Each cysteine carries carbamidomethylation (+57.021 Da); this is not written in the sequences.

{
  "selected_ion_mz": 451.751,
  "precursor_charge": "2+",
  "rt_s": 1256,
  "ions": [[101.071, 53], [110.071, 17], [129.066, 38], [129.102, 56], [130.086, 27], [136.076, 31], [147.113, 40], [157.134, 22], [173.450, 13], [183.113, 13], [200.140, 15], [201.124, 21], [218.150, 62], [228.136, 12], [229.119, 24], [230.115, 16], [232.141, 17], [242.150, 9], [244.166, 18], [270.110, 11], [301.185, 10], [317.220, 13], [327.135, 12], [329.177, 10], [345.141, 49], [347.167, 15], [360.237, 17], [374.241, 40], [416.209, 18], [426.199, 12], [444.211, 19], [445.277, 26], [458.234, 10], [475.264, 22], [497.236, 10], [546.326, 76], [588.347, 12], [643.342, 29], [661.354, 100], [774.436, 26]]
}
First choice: GALDTAGVAK
How sure: 99%
PTMs: none
Share of listed intensity explained: 70%
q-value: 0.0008
Protein's organism: Fusobacterium nucleatum
Precursor neutral mass: 901.487 Da
Residues the ladder does not order: G1-A2
Labelled peaks:
mz,ion
101.071,a2
129.066,b2
129.102,y1-H2O
130.086,y1-NH3
147.113,y1
200.140,y2-H2O
201.124,y2-NH3
218.150,y2
228.136,AGV internal
229.119,LD internal
230.115,TAG internal
242.150,b3
317.220,y3
345.141,DTAG internal
374.241,y4
445.277,y5
546.326,y6
643.342,y7-H2O
661.354,y7
774.436,y8

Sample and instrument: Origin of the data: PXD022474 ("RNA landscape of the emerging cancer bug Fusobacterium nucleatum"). The sample was prepared from Fusobacterium nucleatum subsp. nucleatum ATCC 23726. The sample: strain: ATCC 23726. Enzymatic digestion was performed using trypsin. Setup: Orbitrap Fusion, HCD.